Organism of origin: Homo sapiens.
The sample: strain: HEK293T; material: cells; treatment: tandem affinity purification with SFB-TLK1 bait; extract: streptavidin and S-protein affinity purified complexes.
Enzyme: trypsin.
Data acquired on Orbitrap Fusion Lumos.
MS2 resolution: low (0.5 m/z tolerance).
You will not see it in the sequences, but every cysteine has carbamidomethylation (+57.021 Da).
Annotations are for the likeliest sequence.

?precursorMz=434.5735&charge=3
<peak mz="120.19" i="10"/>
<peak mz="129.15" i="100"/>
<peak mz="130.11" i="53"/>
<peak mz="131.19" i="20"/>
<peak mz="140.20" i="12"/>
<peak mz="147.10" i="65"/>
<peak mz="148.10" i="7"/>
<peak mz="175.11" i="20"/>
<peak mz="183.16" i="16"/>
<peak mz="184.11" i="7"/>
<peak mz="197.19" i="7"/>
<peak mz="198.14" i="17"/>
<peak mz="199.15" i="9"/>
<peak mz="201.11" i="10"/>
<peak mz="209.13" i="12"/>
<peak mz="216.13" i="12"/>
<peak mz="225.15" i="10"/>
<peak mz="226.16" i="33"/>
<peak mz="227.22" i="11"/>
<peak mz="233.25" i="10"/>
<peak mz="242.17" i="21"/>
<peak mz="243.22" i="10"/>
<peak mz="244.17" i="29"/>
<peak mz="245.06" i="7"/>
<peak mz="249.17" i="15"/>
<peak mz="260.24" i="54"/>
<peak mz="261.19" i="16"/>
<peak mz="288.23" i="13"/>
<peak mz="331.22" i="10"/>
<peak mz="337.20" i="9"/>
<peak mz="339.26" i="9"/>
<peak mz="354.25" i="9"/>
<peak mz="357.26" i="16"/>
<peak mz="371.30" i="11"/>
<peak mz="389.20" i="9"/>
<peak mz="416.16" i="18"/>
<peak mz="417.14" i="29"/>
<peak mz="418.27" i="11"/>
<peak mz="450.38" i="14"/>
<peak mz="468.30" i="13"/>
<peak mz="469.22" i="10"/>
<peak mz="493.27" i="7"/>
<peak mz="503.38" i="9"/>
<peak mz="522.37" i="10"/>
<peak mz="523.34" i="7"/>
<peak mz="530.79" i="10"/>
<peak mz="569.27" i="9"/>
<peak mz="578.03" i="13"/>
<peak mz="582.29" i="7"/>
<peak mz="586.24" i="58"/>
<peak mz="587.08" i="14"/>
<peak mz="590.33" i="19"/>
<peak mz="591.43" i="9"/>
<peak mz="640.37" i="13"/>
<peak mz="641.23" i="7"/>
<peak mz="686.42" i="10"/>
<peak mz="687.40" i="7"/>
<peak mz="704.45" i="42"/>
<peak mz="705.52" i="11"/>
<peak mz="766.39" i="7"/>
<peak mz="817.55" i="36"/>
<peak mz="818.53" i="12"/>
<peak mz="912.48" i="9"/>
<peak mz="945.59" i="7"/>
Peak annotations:
147.10 → y1
260.24 → y2
389.20 → y3
503.38 → y4
590.33 → y5
704.45 → y6
817.55 → y7
945.59 → y8
530.79 → y9^2
242.17 → b2
357.26 → b3
129.15 → y1-H2O
371.30 → y3-H2O
686.42 → y6-H2O
225.15 → b2-NH3
468.30 → b4-NH3
591.43 → y5+i
705.52 → y6+i
818.53 → y7+i
Peptide call: IQDKLNSNELK
Chance of being right: 99%
Chemical formula: C55H96N16O20; Backbone bonds with an ion: 9 of 10; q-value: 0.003; From protein: Calcineurin-binding protein cabin-1 (CABIN1, Q9Y6J0); Protein's organism: Homo sapiens; Observed mass: 1300.699 Da; Residues whose order the peaks leave open: I1-Q2